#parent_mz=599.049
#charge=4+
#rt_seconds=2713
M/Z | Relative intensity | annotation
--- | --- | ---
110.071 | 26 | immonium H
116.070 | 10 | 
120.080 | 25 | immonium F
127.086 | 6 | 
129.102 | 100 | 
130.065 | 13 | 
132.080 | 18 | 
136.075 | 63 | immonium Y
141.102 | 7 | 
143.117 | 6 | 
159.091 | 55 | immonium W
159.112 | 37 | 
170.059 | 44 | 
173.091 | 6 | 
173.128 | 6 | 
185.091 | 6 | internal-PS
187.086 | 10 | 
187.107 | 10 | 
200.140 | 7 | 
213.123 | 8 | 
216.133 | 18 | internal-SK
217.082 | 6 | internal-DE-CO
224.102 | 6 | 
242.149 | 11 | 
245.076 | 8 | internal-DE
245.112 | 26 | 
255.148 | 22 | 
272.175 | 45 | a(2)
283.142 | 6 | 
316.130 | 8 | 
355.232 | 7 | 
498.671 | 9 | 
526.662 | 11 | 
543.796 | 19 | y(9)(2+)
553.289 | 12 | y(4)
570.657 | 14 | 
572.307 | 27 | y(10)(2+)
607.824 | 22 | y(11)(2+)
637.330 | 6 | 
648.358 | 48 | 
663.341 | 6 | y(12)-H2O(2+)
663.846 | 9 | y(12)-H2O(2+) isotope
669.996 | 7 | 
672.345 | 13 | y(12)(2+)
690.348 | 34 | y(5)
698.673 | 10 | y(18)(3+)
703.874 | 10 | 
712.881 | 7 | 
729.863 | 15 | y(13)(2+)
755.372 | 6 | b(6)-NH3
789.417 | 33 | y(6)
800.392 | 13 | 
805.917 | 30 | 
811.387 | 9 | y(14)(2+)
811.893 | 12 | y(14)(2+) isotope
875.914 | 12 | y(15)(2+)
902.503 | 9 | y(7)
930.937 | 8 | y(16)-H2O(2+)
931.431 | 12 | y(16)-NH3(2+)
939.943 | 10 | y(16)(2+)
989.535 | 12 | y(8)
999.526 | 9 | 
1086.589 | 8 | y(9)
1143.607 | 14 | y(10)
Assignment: WISKQEYDEAGPSIVHRKCF, 99%
Modified residues: none | Molecular formula: C108H161N29O31S | Residues whose order the peaks leave open: W1-I2, S3-K4, R17-F20

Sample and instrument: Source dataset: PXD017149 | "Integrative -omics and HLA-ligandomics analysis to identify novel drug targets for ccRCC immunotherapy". The sample was sourced from Homo sapiens. Experimental condition: material: tumor tissue; clinical group: clear cell renal cell carcinoma; extract: HLA class II peptides (Tü39 and L243 immunoprecipitation). No protease was used to prepare these peptides. Recorded with HCD fragmentation (instrument: LTQ Orbitrap).